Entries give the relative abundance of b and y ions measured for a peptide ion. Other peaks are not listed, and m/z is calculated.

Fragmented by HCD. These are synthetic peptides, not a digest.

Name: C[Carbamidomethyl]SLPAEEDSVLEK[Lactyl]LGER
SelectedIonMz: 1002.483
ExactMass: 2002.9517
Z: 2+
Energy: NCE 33
x: [175.119, 361.183, 474.267, 674.383, 803.426, 822.410, 850.906, 916.510, 1102.610, 1217.637, 1346.680, 1475.722, 1546.760, 1643.812, 1700.805]
rel_int: [39, 25, 17, 30, 14, 18, 18, 41, 32, 42, 33, 22, 22, 100, 100]
assignment: ["y1", "y3", "y4", "y5", "y6", "y14++", "b15++", "y7", "y9", "y10", "y11", "y12", "y13", "y14", "b15"]

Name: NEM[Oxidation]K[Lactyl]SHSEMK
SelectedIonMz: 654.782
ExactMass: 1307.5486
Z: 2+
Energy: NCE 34
x: [147.113, 244.093, 278.153, 407.196, 494.228, 815.335, 902.367, 1031.410, 1162.450]
rel_int: [88, 9, 100, 8, 28, 16, 9, 21, 4]
assignment: ["y1", "b2", "y2", "y3", "y4", "b6", "b7", "b8", "b9"]

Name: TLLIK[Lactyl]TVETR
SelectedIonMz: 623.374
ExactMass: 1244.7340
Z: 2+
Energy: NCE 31
x: [175.119, 215.139, 276.167, 328.223, 403.224, 405.209, 441.307, 459.766, 504.278, 516.308, 536.318, 605.325, 805.441, 841.539, 918.525, 1031.609, 1071.630]
rel_int: [29, 100, 30, 41, 13, 7, 4, 8, 17, 8, 1, 65, 89, 1, 56, 45, 1]
assignment: ["y1", "b2", "y2", "b3", "y6++", "y3", "b4", "y7++", "y4", "y8++", "b9++", "y5", "y6", "b7", "y7", "y8", "b9"]